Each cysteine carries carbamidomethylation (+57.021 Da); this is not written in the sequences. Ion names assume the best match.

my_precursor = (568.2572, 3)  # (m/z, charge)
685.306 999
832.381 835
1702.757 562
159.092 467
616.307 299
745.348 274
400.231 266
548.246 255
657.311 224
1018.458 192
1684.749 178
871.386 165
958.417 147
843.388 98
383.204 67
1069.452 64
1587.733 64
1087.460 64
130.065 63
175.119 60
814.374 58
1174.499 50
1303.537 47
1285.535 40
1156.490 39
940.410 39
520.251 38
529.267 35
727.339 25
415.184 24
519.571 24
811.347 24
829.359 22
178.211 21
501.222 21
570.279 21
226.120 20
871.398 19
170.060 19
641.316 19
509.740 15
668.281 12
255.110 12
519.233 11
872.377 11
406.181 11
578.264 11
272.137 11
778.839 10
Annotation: y1 at 175.12; y3 at 400.23; y5 at 616.31; y6 at 745.35; y7 at 832.38; y8 at 1018.46; y9^2 at 578.26; y12 at 1587.73; b2 at 272.14; b4 at 548.25; b5 at 685.31; b6 at 871.39; b7 at 958.42; b8 at 1087.46; b9 at 1174.50; b10 at 1303.54; y3-NH3 at 383.20; y6-H2O at 727.34; y7-H2O at 814.37; y8-NH3^2 at 501.22; b2-NH3 at 255.11; b5-NH3 at 668.28; b7-H2O at 940.41; b8-H2O at 1069.45; b9-H2O at 1156.49; b10-H2O at 1285.54; a4 at 520.25; a5 at 657.31; a6 at 843.39; p at 1702.76; internal-PQ at 226.12; internal-RFEH at 570.28; imm. W at 159.09
Best candidate: DRFEHWSESEPQR (0.99)
Calculated monoisotopic mass: 1701.7495 Da | Bond coverage: 10 of 12 | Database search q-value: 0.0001 | Protein match: LIM domain and actin-binding protein 1 isoform X1 (LOC113496135, A0A7E5VRU4) | Neutral mass: 1701.750 Da | Residues whose order the peaks leave open: F3-E4, P11-Q12

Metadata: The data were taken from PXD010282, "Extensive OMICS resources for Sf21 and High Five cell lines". Species listed for the study: Spodoptera frugiperda and Trichoplusia ni. Experimental condition: strain: High Five; material: cells; extract: tryptic peptides, high pH reversed-phase prefractionated; method: MaxQuant Andromeda peak list, HCD FTMS. Digest: trypsin. Processing: isotope clusters collapsed and converted to charge 1; other peaks left as measured.